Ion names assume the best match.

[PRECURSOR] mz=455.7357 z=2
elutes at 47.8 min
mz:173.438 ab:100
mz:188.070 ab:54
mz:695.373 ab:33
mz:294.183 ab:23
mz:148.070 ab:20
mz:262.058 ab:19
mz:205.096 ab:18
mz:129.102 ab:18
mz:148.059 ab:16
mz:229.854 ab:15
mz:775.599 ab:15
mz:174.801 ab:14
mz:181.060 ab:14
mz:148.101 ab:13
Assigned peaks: {"y2": 294.183, "y6": 695.373, "y1-H2O": 129.102}
Best candidate: SQNSSLFK (very likely, 90%)
Chemical formula: C39H63N11O14
Theoretical neutral mass: 909.4556 Da
Share of listed intensity explained: 20%
Cleavages seen: 2 of 7
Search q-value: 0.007
Observed mass: 909.457 Da

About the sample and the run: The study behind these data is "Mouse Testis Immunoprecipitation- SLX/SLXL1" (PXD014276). The sample material stems from Mus musculus. Cleaved with trypsin. Fragmentation | HCD.